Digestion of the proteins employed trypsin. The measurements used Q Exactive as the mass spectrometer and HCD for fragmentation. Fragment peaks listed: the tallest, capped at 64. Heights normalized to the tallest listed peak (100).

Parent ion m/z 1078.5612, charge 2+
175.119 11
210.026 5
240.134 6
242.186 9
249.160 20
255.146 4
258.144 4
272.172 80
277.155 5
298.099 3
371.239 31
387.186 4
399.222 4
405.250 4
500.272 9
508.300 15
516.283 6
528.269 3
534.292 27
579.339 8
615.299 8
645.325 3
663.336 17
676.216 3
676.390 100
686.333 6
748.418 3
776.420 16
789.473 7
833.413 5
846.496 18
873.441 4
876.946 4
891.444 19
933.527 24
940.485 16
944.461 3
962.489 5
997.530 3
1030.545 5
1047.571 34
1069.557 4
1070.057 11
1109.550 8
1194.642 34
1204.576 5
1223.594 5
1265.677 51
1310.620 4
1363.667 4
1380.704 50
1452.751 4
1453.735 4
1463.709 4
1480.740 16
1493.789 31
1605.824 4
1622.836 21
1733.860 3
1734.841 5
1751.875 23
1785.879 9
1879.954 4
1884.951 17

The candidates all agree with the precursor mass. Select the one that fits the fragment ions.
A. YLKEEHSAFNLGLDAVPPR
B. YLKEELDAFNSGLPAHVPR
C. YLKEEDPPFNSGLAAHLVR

Option B: YLKEELDAFNSGLPAHVPR. Matched b and y ions: 12 for A, 31 for B and 10 for C.

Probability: 0.99
Peak annotations:
- y1+, 175.119
- KE-H2O internal, 240.134
- LK internal, 242.186
- a2+, 249.160
- y2-NH3+, 255.146
- KE internal, 258.144
- y2+, 272.172
- b2+, 277.155
- y3+, 371.239
- KEE internal, 387.186
- b3+, 405.250
- LKEE internal, 500.272
- y4+, 508.300
- b4-H2O+, 516.283
- b4+, 534.292
- y5+, 579.339
- b5-H2O+, 645.325
- b5+, 663.336
- y6+, 676.390
- b6+, 776.420
- y7+, 789.473
- y8+, 846.496
- b7-H2O+, 873.441
- b7+, 891.444
- y9+, 933.527
- y17++, 940.485
- b8+, 962.489
- y10-NH3+, 1030.545
- y10+, 1047.571
- parent-H2O++, 1069.557
- parent-NH3++, 1070.057
- b9+, 1109.550
- y11+, 1194.642
- b10+, 1223.594
- y12+, 1265.677
- b11+, 1310.620
- y13-NH3+, 1363.667
- y13+, 1380.704
- b13-NH3+, 1463.709
- b13+, 1480.740
- y14+, 1493.789
- y15+, 1622.836
- y16-H2O+, 1733.860
- y16-NH3+, 1734.841
- y16+, 1751.875
- b16+, 1785.879
- y17+, 1879.954
- b17+, 1884.951